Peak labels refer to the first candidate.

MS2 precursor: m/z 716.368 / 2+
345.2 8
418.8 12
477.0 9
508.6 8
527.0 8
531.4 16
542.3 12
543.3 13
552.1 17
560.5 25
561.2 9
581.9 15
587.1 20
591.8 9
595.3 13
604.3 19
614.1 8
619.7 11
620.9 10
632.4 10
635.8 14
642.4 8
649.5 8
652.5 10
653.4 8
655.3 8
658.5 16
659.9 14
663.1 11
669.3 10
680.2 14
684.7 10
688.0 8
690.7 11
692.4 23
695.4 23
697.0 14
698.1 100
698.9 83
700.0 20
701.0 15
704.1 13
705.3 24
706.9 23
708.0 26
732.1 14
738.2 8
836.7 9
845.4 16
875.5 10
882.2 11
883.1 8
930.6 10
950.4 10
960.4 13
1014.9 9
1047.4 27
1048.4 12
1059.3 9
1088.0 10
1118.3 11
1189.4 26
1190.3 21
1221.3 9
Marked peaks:
604.3 → y6
732.1 → y7 +Q
845.4 → y8 +L
960.4 → y9 +D
1047.4 → y10 +S
1118.3 → y11 +A
1189.4 → y12 +A
595.3 → y12²⁺
659.9 → y13²⁺ +E
587.1 → b6
1048.4 → y10 13C
1190.3 → y12 13C
Interpretation: IEAASDLQGSALEK
Match probability: 0.99
Other candidates: none found
Theoretical neutral mass: 1430.7253 Da
Bond coverage: 8 of 13
Protein: Alanine--tRNA ligase (KP509_17G026800, A0A8T2SWV6)
Taxon: Ceratopteris richardii
Order not fixed by the main ion series: G9-K14

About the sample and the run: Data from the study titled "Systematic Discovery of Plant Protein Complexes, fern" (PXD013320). Species: Ceratopteris richardii. Native protein complexes of fern (Ceratopteris richardii) frond extract were separated by size exclusion chromatography to profile co-fractionating proteins. Runs are consecutive fractions of a single separation, with no treatment comparison. Recorded for this sample: run type: fraction series; material: frond extract; extract: native extract, size exclusion chromatography. The proteins were cleaved with trypsin. Data acquired on Orbitrap Fusion. Fragment tolerance: 0.5 m/z.